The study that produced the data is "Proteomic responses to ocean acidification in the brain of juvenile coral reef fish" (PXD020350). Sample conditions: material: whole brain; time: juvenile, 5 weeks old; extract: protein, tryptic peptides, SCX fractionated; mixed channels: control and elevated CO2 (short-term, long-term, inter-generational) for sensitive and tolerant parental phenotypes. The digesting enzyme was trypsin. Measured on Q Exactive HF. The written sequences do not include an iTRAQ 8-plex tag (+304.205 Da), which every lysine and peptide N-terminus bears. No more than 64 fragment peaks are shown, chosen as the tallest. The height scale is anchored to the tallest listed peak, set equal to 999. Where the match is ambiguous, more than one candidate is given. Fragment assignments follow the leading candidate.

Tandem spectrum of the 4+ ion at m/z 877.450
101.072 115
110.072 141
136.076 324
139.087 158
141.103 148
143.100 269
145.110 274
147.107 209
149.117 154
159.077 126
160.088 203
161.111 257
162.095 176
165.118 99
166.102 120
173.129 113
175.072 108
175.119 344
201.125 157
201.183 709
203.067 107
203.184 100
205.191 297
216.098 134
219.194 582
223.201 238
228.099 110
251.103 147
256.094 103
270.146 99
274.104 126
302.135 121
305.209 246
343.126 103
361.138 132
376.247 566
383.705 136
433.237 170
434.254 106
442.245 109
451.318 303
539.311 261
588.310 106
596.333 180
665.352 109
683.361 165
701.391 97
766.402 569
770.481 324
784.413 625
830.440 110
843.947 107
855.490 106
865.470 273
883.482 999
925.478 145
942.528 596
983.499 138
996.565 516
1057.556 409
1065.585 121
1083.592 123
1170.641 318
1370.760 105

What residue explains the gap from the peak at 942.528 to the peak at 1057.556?
Spacing 115.028 -> asparagine (N) with deamidation, residue mass 115.027.

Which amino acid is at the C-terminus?
Arginine, i.e. R.

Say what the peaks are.
175.119: y(1) +R, 770.481: y(3) +YK, 942.528: y(5) +GD, 1057.556: y(6) +N(deam), 1370.760: y(9) +SIL, 843.947: y(12)^2+ +SQT, 925.478: y(13)^2+ +Y, 376.247: b(1) +A, 539.311: b(2) +Y, 596.333: b(3) +G, 683.361: b(4) +S, 784.413: b(5) +T, 883.482: b(6) +V, 996.565: b(7) +L, 1083.592: b(8) +S, 1170.641: b(9) +S, 434.254: y(4)-18^2+, 665.352: b(4)-18, 766.402: b(5)-18, 865.470: b(6)-18, 1065.585: b(8)-18, 855.490: a(6), 159.077: int. SA, 173.129: int. TV-28, 175.072: int. SS, 201.125: int. TV, 203.067: int. DS, 216.098: int. SQ, 251.103: int. YS, 256.094: int. SAD-18, 274.104: int. SAD, 302.135: int. DSV, 361.138: int. SSAD, 101.072: immonium Q, 136.076: immonium Y, 305.209: cleaved tag

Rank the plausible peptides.
AYGSTVLSSADSVDYSQTSILN(deam)GDYKR
Match confidence: 0.99
Other possibilities: -